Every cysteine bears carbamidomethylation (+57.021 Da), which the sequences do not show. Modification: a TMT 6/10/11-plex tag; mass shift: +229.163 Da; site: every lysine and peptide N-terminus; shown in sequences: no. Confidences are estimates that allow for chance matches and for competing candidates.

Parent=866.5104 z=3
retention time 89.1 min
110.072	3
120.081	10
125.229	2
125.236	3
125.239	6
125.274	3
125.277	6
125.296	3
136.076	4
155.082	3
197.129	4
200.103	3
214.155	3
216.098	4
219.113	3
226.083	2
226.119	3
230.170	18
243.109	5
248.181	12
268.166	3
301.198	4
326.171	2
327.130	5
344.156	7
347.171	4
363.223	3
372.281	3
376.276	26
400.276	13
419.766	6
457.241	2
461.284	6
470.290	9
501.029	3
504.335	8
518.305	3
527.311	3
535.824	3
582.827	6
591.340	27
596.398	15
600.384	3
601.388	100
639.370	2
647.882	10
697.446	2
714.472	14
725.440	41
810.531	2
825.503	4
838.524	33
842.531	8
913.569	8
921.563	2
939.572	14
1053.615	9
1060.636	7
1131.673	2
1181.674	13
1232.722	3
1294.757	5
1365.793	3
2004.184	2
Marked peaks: 376.276: y1, 504.335: y2, 601.388: y3, 301.198: y3++, 714.472: y4, 842.531: y5, 913.569: y6, 1060.636: y7, 1131.673: y8, 1232.722: y9, 400.276: b2, 596.398: b4, 725.440: b5, 838.524: b6, 939.572: b7, 1053.615: b8, 1181.674: b9, 1294.757: b10, 1365.793: b11, 697.446: y4-NH3, 825.503: y5-NH3, 921.563: b7-H2O, 372.281: a2, 810.531: a6, 197.129: internal-PV, 200.103: internal-AQ, 216.098: internal-TN, 219.113: internal-AF, 226.119: internal-PQ, 243.109: internal-NQ, 326.171: internal-PVE, 344.156: internal-TNQ, 347.171: internal-FAQ, 457.241: internal-ITNQ, 120.081: imm(F), 230.170: whole tag
Top candidate: GLPVEITNQIATAFAQLPQK - 99%
Chemical formula: C113[13C]8H199N27[15N]2O33
Calculated monoisotopic mass: 2596.4994 Da
Matched intensity: 74%
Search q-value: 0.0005
Source protein: UDP-glucuronosyltransferase (LOC115531218, A0A8C5FA75)
Protein positions: 321-340
Taxon: Gadus morhua
Observed mass: 2596.509 Da

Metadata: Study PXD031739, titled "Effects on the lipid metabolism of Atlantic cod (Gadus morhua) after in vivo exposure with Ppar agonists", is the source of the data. The biological source of the sample is Gadus morhua. Experimental condition: material: liver. The proteins were cleaved with trypsin. Mass spectrometer Q Exactive, fragmentation HCD.